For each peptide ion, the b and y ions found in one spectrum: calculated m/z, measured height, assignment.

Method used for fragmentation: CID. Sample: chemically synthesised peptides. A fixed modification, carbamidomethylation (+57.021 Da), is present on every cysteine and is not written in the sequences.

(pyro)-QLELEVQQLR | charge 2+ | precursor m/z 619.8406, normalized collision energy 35
175.12(3) (y1)
225.12(4) (b2)
288.20(22) (y2)
354.17(22) (b3)
416.26(43) (y3)
443.26(14) (y7^2)
467.25(35) (b4)
507.78(11) (y8^2)
544.32(100) (y4)
596.29(81) (b5)
643.39(88) (y5)
695.36(78) (b6)
772.43(60) (y6)
823.42(7) (b7)
885.52(11) (y7)
951.48(15) (b8)
1064.56(35) (b9)

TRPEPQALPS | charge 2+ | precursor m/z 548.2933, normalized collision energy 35
203.10(52) (y2)
258.16(2) (b2)
316.19(4) (y3)
355.21(1) (b3)
390.70(4) (b7^2)
447.25(43) (b8^2)
484.25(6) (b4)
495.77(11) (b9^2)
612.34(3) (y6)
709.36(3) (b6)
780.40(8) (b7)
838.43(7) (y8)
893.48(100) (b8)

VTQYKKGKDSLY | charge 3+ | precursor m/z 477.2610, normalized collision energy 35
182.08(18) (y1)
201.12(8) (b2)
295.17(1) (y2)
374.72(1) (b6^2)
403.23(1) (b7^2)
405.72(8) (y7^2)
467.28(2) (b8^2)
492.25(1) (b4)
524.79(3) (b9^2)
551.30(14) (y9^2)
568.31(2) (b10^2)
615.33(69) (y10^2)
620.34(1) (b5)
625.32(59) (y5)
665.85(100) (y11^2)
682.34(4) (y6)

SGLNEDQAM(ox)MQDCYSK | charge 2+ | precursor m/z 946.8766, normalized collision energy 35
372.19(8) (b4)
397.21(18) (y3)
501.23(10) (b5)
539.70(2) (y8^2)
557.24(42) (y4)
575.22(2) (y9^2)
616.26(16) (b6)
639.25(3) (y10^2)
672.27(74) (y5)
696.77(3) (y11^2)
744.32(16) (b7)
761.29(10) (y12^2)
800.32(64) (y6)
815.35(21) (b8)
818.31(35) (y13^2)
874.85(8) (y14^2)
903.36(12) (y15^2)
931.36(79) (y7)
962.39(10) (b9)
1078.40(92) (y8)
1093.43(18) (b10)
1149.44(100) (y9)
1221.49(30) (b11)
1277.50(44) (y10)
1336.51(29) (b12)
1392.52(61) (y11)
1496.55(5) (b13)
1521.57(24) (y12)
1635.61(5) (y13)
1659.61(16) (b14)
1746.64(7) (b15)

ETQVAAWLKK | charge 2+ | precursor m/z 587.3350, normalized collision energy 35
231.10(5) (b2)
275.21(11) (y2)
323.21(26) (y5^2)
359.16(13) (b3)
388.29(18) (y3)
408.26(2) (y7^2)
458.22(12) (b4)
472.29(41) (y8^2)
514.28(12) (b9^2)
522.81(55) (y9^2)
529.26(19) (b5)
574.37(43) (y4)
600.30(6) (b6)
645.41(43) (y5)
716.45(100) (y6)
786.38(13) (b7)
815.51(73) (y7)
899.46(25) (b8)
943.57(22) (y8)
1027.56(8) (b9)
1044.62(5) (y9)

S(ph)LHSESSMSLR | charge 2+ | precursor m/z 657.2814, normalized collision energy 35
288.20(2) (y2)
375.24(9) (y3)
418.15(16) (b3)
505.18(3) (b4)
506.28(4) (y4)
517.24(100) (y9^2)
570.23(4) (b10^2)
573.78(34) (y10^2)
593.31(8) (y5)
634.22(8) (b5)
680.34(23) (y6)
721.26(3) (b6)
808.29(1) (b7)
809.38(17) (y7)
896.41(99) (y8)
939.33(3) (b8)
1026.36(1) (b9)
1033.47(2) (y9)
1139.44(1) (b10)

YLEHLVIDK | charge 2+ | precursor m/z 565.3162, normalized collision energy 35
262.14(15) (y2)
277.15(21) (b2)
362.72(9) (y6^2)
375.22(20) (y3)
406.20(6) (b3)
427.24(15) (y7^2)
474.29(23) (y4)
483.78(22) (y8^2)
543.26(10) (b4)
587.38(25) (y5)
656.34(19) (b5)
724.44(54) (y6)
755.41(30) (b6)
853.48(100) (y7)
868.49(27) (b7)
966.56(8) (y8)
983.52(28) (b8)

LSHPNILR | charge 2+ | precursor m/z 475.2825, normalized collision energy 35
175.12(2) (y1)
288.20(1) (y2)
306.70(3) (y5^2)
338.18(22) (b3)
375.22(100) (y6^2)
418.74(15) (y7^2)
515.33(2) (y4)
612.38(86) (y5)
749.44(6) (y6)
775.45(2) (b7)

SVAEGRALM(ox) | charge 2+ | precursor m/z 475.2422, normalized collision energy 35
166.05(13) (y1)
187.11(33) (b2)
258.14(13) (b3)
279.14(5) (y2)
346.67(2) (y6^2)
350.17(3) (y3)
382.19(99) (y7^2)
387.19(18) (b4)
392.72(1) (b8^2)
431.73(3) (y8^2)
444.21(2) (b5)
506.28(3) (y4)
563.30(40) (y5)
600.31(4) (b6)
671.35(7) (b7)
692.34(28) (y6)
763.38(100) (y7)
784.43(35) (b8)

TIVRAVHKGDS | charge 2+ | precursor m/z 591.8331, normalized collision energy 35
215.14(1) (b2)
389.24(7) (b7^2)
406.19(24) (y4)
453.29(68) (b8^2)
470.31(4) (b4)
481.80(19) (b9^2)
484.77(8) (y9^2)
539.31(100) (b10^2)
541.35(6) (b5)
543.25(18) (y5)
640.41(21) (b6)
713.36(2) (y7)
777.47(56) (b7)
869.46(2) (y8)
905.57(2) (b8)
968.53(4) (y9)

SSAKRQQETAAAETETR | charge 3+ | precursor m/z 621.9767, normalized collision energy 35
276.17(55) (y2)
329.69(2) (b6^2)
353.67(2) (y6^2)
374.20(2) (b4)
389.19(2) (y7^2)
393.71(6) (b7^2)
405.21(7) (y3)
424.71(1) (y8^2)
458.24(18) (b8^2)
475.23(3) (y9^2)
506.26(48) (y4)
508.76(34) (b9^2)
530.30(18) (b5)
539.75(3) (y10^2)
544.28(41) (b10^2)
579.80(47) (b11^2)
603.78(7) (y11^2)
615.32(3) (b12^2)
635.30(50) (y5)
658.36(8) (b6)
667.81(1) (y12^2)
679.84(30) (b13^2)
706.34(99) (y6)
730.36(10) (b14^2)
745.86(30) (y13^2)
777.37(100) (y7)
786.42(30) (b7)
794.88(69) (b15^2)
809.91(21) (y14^2)
845.41(32) (b16^2)
848.41(52) (y8)
888.95(1) (y16^2)
915.46(11) (b8)
949.46(35) (y9)
1016.51(2) (b9)
1078.50(5) (y10)
1087.55(3) (b10)
1158.59(2) (b11)

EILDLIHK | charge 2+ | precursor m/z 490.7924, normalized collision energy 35
243.13(25) (b2)
284.17(25) (y2)
369.73(38) (y6^2)
397.26(25) (y3)
426.27(12) (y7^2)
510.34(38) (y4)
625.37(50) (y5)
738.45(100) (y6)
834.47(12) (b7)